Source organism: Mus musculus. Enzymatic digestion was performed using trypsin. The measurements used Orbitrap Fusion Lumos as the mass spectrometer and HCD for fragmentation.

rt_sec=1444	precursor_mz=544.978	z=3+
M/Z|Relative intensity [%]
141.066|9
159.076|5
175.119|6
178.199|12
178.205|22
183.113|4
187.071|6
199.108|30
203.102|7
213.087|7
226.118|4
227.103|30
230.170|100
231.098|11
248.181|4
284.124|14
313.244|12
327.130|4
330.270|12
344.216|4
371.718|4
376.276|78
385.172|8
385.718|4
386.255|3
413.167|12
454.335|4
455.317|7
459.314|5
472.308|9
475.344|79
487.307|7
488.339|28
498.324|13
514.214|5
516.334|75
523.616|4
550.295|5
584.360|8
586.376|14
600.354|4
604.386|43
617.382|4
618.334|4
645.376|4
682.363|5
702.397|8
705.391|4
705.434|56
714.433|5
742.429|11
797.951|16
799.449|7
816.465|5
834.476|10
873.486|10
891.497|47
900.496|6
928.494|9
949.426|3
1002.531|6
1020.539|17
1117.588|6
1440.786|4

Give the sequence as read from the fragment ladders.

The uncharged mass of the precursor at m/z 544.978 (3+) is 1631.912 Da.

Starting from water plus a proton (19.018), the y series reads from the C-terminus:
y1 376.276: +357.258 = K(+229.16)
y2 475.344: +99.068 = V
y3 604.386: +129.042 = E
y4 705.434: +101.048 = T
y5 834.476: +129.042 = E
y6 891.497: +57.021 = G
y7 1020.539: +129.042 = E
y8 1117.588: +97.049 = P
How far from the last y ion to MH+? 515.33 = residues not identified by this step

The b series goes from the N-terminus, and its starting value is a proton (1.007):
b2 159.076: +158.069 = possibly A + S, or G + T
b3 516.334: +357.258 = K(+229.16)
b5 742.429: +226.095 = possibly E + P
b6 799.449: +57.020 = G
b7 928.494: +129.045 = E

Reading, N- to C-terminus: (158.069 Da)K[TMT6plex]PEGETEVK[TMT6plex] (unresolved stretches are given as masses).

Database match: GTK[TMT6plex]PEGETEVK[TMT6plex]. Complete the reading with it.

GT accounts for the 158.069 gap (calc. 158.069).
The whole peptide comes to 1631.914 Da, against 1631.912 measured.

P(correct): 0.99
Explained peaks:
141.066 b2-H2O
159.076 b2
187.071 internal EG
199.108 internal PE-CO
203.102 internal ET-CO
213.087 internal ET-H2O
227.103 internal PE
230.170 whole tag
231.098 internal ET
284.124 internal PEG
344.216 y4-H2O++
371.718 b5++
376.276 y1
413.167 internal PEGE
455.317 internal K[TMT6plex]P
459.314 internal TK[TMT6plex]
475.344 y2
488.339 a3
498.324 b3-H2O
514.214 internal PEGET
516.334 b3
550.295 y8-H2O++
584.360 internal K[TMT6plex]PE
586.376 y3-H2O
604.386 y3
705.434 y4
714.433 a5
742.429 b5
799.449 b6
816.465 y5-H2O
834.476 y5
873.486 y6-H2O
891.497 y6
900.496 a7
928.494 b7
1002.531 y7-H2O
1020.539 y7
1117.588 y8